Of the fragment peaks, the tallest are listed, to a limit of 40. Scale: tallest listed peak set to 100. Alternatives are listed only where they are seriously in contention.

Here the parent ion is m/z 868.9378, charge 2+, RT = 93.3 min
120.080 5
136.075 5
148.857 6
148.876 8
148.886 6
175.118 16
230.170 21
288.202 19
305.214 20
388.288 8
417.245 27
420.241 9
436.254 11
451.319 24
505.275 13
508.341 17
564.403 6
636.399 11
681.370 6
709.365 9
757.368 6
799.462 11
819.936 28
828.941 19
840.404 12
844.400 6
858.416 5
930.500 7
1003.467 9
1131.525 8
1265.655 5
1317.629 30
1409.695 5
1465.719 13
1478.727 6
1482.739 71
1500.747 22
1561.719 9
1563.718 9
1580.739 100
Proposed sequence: (+304.21)-DSSYSFTLDELR
Confidence in the match: almost certain, 99%
Modified residues: a TMTpro tag on the N-terminus; Molecular formula: C70[13C]7H118N16[15N]2O27; Theoretical neutral mass: 1735.8589 Da; Cleavages seen: 6 of 11; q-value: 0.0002; Source protein: Melanotransferrin (Meltf, Q9R0R1); Order taken from the database: S2-Y4, F6-D9
Assignments:
175.118  y1 +R
288.202  y2 +L
417.245  y3 +E
1317.629  y11
420.241  b1 +(+304.21)-D
757.368  b4 +SSY
844.400  b5 +S
120.080  immonium F
136.075  immonium Y
305.214  intact tag

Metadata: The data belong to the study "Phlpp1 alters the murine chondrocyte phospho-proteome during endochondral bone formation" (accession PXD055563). The sample is from Mus musculus. Protease: trypsin. Data were collected on Orbitrap Fusion Lumos.